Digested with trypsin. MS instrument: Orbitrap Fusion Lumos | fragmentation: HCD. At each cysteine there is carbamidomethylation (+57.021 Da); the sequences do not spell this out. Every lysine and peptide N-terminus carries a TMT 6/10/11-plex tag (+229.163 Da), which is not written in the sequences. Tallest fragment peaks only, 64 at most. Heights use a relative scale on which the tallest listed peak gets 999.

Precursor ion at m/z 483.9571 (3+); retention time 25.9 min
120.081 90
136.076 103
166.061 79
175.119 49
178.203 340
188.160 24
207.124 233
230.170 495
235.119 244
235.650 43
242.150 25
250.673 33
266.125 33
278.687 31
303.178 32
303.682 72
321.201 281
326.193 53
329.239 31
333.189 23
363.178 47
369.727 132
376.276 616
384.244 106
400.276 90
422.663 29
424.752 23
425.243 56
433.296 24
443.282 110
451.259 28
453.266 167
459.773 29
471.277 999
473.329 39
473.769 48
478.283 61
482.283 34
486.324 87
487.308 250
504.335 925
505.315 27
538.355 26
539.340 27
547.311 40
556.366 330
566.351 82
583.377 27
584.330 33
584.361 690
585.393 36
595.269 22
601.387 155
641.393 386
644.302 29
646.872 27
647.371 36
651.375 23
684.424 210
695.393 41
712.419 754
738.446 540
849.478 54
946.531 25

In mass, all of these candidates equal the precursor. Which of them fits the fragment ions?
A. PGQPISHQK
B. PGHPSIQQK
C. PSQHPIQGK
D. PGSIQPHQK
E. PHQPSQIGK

Final answer: D, PGSIQPHQK. Count of matched b and y ions: 7 for A, 5 for B, 2 for C, 12 for D and 2 for E.

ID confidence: firm, 99%
Annotated peaks: int(PH-CO) 207.124 | cleaved tag 230.170 | int(PH) 235.119 | int(IQ) 242.150 | int(HQ) 266.125 | y3++ 321.201 | int(QPH) 363.178 | y4++ 369.727 | y1 376.276 | b2 384.244 | y5-NH3++ 425.243 | a3 443.282 | b3-H2O 453.266 | b3 471.277 | b7++ 473.769 | parent-NH3+++ 478.283 | y2-H2O 486.324 | y2-NH3 487.308 | y2 504.335 | a4 556.366 | b4-H2O 566.351 | b4 584.361 | y3 641.393 | a5 684.424 | b5-NH3 695.393 | b5 712.419 | y4 738.446 | y5-NH3 849.478 | b7 946.531